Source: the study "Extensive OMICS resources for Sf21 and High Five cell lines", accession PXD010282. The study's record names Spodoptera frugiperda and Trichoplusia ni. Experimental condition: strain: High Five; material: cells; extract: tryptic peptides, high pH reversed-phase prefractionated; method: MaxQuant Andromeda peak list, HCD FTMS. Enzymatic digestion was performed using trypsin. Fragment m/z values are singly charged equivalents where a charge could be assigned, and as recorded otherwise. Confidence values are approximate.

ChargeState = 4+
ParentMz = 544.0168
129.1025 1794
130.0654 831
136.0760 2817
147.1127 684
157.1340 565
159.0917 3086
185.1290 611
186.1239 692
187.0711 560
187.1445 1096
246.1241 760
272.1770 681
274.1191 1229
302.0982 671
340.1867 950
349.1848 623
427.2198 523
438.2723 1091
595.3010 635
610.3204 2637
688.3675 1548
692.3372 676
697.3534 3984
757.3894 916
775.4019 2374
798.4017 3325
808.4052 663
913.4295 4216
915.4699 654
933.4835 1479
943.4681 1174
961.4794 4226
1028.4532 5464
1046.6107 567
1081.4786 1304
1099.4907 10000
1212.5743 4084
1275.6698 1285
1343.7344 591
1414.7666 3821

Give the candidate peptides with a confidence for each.
1. YGKPLESWIADDTSGDYKK, almost certain

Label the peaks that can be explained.
  129.1025 y1-H2O
  136.0760 Imm-Y
  147.1127 y1
  157.1340 int IA-CO
  159.0917 Imm-W
  185.1290 int IA
  186.1239 int GK
  187.0711 int AD
  246.1241 int SW-CO
  274.1191 int SW
  302.0982 int ADD
  340.1867 int PLE
  349.1848 b3
  427.2198 int PLES
  438.2723 y3
  610.3204 y5
  688.3675 b6
  697.3534 y6
  757.3894 b7-H2O
  775.4019 b7
  798.4017 y7
  913.4295 y8
  933.4835 a8
  943.4681 b8-H2O
  961.4794 b8
  1028.4532 y9
  1081.4786 y10-H2O
  1099.4907 y10
  1212.5743 y11

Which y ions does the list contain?
y1, y3, y5, y6, y7, y8, y9, y10 and y11.